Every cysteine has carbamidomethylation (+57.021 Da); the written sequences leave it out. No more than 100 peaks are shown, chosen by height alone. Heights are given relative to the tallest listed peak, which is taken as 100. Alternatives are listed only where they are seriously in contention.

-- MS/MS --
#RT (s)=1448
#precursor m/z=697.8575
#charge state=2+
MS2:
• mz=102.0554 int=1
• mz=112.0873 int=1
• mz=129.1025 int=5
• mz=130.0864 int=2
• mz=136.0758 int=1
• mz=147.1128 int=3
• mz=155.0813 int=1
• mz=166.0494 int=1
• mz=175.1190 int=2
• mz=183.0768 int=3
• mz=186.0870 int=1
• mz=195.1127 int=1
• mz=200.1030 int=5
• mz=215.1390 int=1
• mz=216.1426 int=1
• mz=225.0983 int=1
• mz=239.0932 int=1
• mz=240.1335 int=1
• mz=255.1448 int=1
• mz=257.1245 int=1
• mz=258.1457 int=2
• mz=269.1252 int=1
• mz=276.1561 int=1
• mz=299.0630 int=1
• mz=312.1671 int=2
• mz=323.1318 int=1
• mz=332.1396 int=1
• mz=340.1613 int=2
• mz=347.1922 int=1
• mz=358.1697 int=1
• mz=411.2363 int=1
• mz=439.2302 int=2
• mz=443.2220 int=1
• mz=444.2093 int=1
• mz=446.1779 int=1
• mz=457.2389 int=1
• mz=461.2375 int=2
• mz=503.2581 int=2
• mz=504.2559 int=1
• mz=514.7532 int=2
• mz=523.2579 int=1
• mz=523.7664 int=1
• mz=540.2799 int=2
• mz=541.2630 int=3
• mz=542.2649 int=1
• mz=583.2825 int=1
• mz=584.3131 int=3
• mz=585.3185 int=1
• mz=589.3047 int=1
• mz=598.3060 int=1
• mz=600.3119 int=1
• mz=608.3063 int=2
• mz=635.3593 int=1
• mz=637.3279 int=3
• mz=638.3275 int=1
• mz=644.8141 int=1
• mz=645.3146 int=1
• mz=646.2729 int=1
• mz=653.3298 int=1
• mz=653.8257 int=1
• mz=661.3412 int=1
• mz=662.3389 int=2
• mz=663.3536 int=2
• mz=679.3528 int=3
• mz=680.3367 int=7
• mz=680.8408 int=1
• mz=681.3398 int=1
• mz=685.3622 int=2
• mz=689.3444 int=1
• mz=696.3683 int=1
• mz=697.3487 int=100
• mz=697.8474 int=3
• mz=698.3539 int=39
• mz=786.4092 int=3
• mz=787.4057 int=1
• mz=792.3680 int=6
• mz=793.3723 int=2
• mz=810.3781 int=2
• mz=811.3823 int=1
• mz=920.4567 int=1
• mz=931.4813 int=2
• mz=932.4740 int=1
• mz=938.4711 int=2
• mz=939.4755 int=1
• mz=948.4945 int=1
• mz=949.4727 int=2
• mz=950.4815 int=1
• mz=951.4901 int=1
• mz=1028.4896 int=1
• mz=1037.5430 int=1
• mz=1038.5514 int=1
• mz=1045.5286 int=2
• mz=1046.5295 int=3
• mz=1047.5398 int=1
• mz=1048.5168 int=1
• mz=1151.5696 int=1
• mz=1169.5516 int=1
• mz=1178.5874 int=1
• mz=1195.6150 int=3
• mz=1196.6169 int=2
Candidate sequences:
1. AQGTVKWFNSEK, probability 0.99
PTMs: none
Chemical formula: C63H95N17O19
Error: +1.0 ppm
Share of listed intensity explained: 20%
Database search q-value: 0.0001
Species: Frankia alni
Observed mass: 1393.700 Da
Assignments: imm. E (102.0554) | y1-H2O (129.1025) | y1-NH3 (130.0864) | y1 (147.1128) | b2-NH3 (183.0768) | b2 (200.1030) | b3 (257.1245) | y2-H2O (258.1457) | y2 (276.1561) | b4-H2O (340.1613) | b4 (358.1697) | b5-H2O (439.2302) | b5 (457.2389) | y10-H2O++ (589.3047) | y10++ (598.3060) | y11-H2O++ (653.3298) | y11-NH3++ (653.8257) | y11++ (662.3389) | prec-NH3++ (689.3444) | y6-H2O (792.3680) | y6-H2O isotope (793.3723) | y6 (810.3781) | y6 isotope (811.3823) | y7-H2O (920.4567) | y7 (938.4711) | y7 isotope (939.4755) | y8 (1037.5430) | y8 isotope (1038.5514) | y10-NH3 (1178.5874) | y10 (1195.6150) | y10 isotope (1196.6169)

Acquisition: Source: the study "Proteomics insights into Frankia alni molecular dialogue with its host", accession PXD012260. Species: Frankia alni ACN14a. Experimental condition: strain: ACN14a. The protein sample was treated with trypsin for digestion. Instrument = Q Exactive.